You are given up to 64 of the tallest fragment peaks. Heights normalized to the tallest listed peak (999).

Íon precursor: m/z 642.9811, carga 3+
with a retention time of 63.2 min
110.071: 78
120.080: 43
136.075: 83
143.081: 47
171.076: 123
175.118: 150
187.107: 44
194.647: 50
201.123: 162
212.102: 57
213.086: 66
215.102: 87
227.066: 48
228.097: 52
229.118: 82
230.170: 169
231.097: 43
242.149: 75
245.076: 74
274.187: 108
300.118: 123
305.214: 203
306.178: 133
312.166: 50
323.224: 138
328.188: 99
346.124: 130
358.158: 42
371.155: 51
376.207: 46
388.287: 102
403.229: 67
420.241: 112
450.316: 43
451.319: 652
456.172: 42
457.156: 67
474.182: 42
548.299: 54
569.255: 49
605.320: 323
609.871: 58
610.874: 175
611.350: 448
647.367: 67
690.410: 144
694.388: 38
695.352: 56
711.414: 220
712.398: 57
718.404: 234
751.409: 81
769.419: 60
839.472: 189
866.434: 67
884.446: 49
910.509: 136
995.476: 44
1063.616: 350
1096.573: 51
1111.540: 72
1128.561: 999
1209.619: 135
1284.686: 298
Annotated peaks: y1+ 451.319, y2+ 611.350, y2++ 306.178, y3+ 712.398, y4+ 769.419, y5+ 884.446, b2+ 215.102, b3+ 328.188, y3-H2O+ 694.388, y4-H2O+ 751.409, y4-H2O++ 376.207, y5-H2O+ 866.434, y6-H2O+ 995.476, a2+ 187.107, int. TED 346.124, int. EDL 358.158, int. QTED 474.182, whole tag 305.214
Best candidate: VDIQTEDLEDGTC[+57.0215]K[+304.2071]
Probability: 99%
Modified residues: carbamidomethylation on C13 and a TMTpro tag on K14
Theoretical neutral mass: 1925.9213 Da
Error: +0.1 ppm
Matched intensity: 28%
Backbone bonds with an ion: 7 of 13
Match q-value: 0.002
From protein: Filamin-B (Flnb, Q80X90)
Species: Mus musculus
Order not shown by the fragments: V1-D2, Q4-E9

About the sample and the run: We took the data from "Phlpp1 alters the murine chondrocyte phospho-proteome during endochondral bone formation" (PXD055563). The sample derives from Mus musculus. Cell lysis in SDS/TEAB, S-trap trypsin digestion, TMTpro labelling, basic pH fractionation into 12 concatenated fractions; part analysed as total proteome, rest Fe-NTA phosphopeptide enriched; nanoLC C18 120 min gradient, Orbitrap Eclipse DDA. Sample conditions: material: chondrocytes; extract: total protein (unenriched); fraction: 03. Proteolytic enzyme: trypsin.